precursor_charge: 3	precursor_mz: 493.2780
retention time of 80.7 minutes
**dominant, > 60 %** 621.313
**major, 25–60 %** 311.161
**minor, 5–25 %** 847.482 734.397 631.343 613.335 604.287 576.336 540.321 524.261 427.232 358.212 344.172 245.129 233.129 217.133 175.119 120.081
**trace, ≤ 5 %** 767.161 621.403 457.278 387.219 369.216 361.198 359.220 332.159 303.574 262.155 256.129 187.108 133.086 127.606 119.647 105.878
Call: VSSLPFLLPYWR - 99%
Mods: none | Elemental formula: C74H108N16O16 | Precursor mass error: -0.5 ppm | Explained intensity: 83% | Backbone bonds with an ion: 8 of 11 | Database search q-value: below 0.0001 | Protein match: Isoamyl acetate-hydrolyzing esterase 1 homolog (IAH1, Q3SZ16) | Measured neutral mass: 1476.812 Da | Stretches of unproven order: V1-S2, S3-L4, P5-F6
Assignments: 120.081 is immonium F, 175.119 is y1, 187.108 is b2, 217.133 is int(PF-CO), 245.129 is int(PF), 256.129 is b3-H2O, 311.161 is y4 2+, 344.172 is y2-NH3, 358.212 is int(LPF), 361.198 is y2, 369.216 is b4-H2O, 387.219 is b4, 524.261 is y3, 604.287 is y4-NH3, 613.335 is b6-H2O, 621.313 is y4, 631.343 is b6, 734.397 is y5, 847.482 is y6

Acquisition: Taxon: Bos taurus. Recorded for this sample: strain: German Holstein; material: kidney cortex and medulla; medium: total mixed ration, 15% crude protein. Peptides were produced with trypsin as the protease. Source instrument: Q Exactive HF.